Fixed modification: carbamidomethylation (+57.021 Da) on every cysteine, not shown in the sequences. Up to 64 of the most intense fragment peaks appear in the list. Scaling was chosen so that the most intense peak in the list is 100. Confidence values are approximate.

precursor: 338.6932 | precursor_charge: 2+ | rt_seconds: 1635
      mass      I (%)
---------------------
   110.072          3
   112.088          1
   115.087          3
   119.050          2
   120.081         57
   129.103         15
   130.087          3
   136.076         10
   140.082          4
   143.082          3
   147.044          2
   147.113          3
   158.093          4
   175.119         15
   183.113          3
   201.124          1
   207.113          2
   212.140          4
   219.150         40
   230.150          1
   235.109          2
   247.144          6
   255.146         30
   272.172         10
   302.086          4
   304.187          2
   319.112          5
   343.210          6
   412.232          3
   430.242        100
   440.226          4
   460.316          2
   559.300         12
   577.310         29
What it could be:
1) VFSAPR (99%)
Mass error: +2.1 ppm
Bonds covered: 5 of 5
Species: Homo sapiens
Stretches of unproven order: none
Peak labels: 175.119 -> y1; 272.172 -> y2; 343.210 -> y3; 430.242 -> y4; 577.310 -> y5; 247.144 -> b2; 158.093 -> y1-17; 255.146 -> y2-17; 412.232 -> y4-18; 207.113 -> y4-17^2; 559.300 -> y5-18; 219.150 -> a2; 235.109 -> internal-FS; 112.088 -> imm R-17; 120.081 -> imm F

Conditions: The analysed material came from Homo sapiens. The enzyme used for digestion was trypsin. Fragmentation technique: HCD.